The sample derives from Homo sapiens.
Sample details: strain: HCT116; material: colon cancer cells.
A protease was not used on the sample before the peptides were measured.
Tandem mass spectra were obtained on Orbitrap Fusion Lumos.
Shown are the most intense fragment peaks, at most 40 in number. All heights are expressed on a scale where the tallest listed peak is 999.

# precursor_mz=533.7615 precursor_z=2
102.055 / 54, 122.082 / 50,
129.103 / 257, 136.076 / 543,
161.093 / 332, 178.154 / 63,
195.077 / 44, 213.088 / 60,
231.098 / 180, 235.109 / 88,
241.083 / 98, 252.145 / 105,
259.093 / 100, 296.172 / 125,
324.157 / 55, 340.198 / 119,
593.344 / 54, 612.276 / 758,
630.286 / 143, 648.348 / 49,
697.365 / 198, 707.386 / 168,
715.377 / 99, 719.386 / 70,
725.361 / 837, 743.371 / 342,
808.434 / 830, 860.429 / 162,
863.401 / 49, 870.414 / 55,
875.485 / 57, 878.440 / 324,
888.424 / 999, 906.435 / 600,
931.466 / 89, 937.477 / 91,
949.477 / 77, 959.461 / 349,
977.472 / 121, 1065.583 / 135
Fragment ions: b7-H2O = 888.424, b6-H2O = 725.361, y7 = 808.434, b5-H2O = 612.276, b7 = 906.435, immonium Y = 136.076, b8-H2O = 959.461, b6 = 743.371, y2 = 161.093, a7 = 878.440, a2 = 231.098, y6 = 707.386, b5 = 630.286, b8 = 977.472, b2 = 259.093, a6 = 715.377, b2-H2O = 241.083, y8 = 937.477, YA internal = 235.109, a8 = 949.477, y3 = 324.157, y5 = 593.344, a1 = 102.055
Sequence: EETNRLYAA
Confidence: 0.99
Modifications: none
Error: -0.6 ppm
Intensity explained: 81%
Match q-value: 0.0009
Protein: Cullin-4B (CUL4B, Q13620)
Species: Homo sapiens
Precursor neutral mass: 1065.508 Da
Residues whose order the peaks leave open: none